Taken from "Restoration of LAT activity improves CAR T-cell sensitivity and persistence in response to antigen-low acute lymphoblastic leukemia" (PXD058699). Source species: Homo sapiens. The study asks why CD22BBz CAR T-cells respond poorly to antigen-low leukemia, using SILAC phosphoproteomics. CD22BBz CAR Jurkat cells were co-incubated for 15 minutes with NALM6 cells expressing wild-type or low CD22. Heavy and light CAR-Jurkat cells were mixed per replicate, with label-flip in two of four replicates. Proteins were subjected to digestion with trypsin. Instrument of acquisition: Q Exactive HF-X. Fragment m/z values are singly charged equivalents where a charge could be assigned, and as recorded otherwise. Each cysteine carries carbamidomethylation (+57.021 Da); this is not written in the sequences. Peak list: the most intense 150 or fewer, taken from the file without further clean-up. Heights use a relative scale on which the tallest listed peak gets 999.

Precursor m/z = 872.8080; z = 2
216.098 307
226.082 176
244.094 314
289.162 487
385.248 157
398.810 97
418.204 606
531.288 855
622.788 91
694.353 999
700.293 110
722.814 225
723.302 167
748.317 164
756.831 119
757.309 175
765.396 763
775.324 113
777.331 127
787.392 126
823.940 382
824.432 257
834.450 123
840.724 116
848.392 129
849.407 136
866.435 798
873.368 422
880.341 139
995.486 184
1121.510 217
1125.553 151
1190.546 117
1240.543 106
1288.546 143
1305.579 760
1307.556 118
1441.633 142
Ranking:
1) NEDS(ph)GS(ph)ETAYLENR (confident, 99%)
Formula: C63H99N19O35P2
Monoisotopic mass: 1743.6026 Da
Mass error: -0.7 ppm
Explained intensity: 56%
Cleavages seen: 8 of 13
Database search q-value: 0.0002
Species: Homo sapiens
Peak labels:
  216.098 a2
  226.082 b2-H2O
  244.094 b2
  289.162 y2
  418.204 y3
  531.288 y4
  694.353 y5
  765.396 y6
  849.407 y7-NH3
  866.435 y7
  995.486 y8
  1121.510 y10-H3PO4
  1288.546 y11-H3PO4